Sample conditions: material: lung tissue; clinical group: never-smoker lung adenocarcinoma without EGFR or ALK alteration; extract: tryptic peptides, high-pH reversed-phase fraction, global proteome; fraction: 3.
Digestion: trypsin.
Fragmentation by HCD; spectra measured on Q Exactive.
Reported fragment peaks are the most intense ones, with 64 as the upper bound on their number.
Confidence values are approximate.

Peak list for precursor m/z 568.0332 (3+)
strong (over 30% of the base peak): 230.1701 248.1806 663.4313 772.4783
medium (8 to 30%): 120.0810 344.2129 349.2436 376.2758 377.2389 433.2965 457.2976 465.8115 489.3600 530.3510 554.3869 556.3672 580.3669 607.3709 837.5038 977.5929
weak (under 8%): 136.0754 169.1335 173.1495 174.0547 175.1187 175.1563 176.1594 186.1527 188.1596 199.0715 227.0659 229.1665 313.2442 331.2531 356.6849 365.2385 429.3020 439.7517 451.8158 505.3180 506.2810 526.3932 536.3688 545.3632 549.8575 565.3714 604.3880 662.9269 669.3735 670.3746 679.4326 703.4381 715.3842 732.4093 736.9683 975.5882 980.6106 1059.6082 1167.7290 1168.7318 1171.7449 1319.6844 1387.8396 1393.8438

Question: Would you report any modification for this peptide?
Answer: Yes. On the peptide: a TMT 6/10/11-plex tag on the N-terminus, a TMT 6/10/11-plex tag on K4 and a TMT 6/10/11-plex tag on K9.

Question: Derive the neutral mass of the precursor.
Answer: 1701.078 Da, the result of (m/z minus 1.00728) times 3.

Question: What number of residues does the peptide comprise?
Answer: 9 residues in total.

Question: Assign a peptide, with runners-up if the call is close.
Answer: [TMT6plex]-FPVK[TMT6plex]PADLK[TMT6plex] [0.99]

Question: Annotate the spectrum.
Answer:
  230.1701 cleaved tag
  772.4783 y5
  663.4313 y8^2
  377.2389 b1
  376.2758 y1
  489.3600 y2
  349.2436 a1
  607.3709 b7^2
  554.3869 internal PVK[TMT6plex]
  120.0810 imm(F)
  457.2976 b4-17^2
  837.5038 internal PVK[TMT6plex]PAD
  465.8115 b4^2
  556.3672 y6-18^2
  604.3880 y3
  565.3714 y6^2
  549.8575 b6^2
  545.3632 a3

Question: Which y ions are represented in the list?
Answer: y1, y2, y3, y5, y6 and y8.

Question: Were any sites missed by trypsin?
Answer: Missed cleavages: none.

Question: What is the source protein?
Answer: Cullin-4B (CUL4B, Q13620), residues 879 to 887.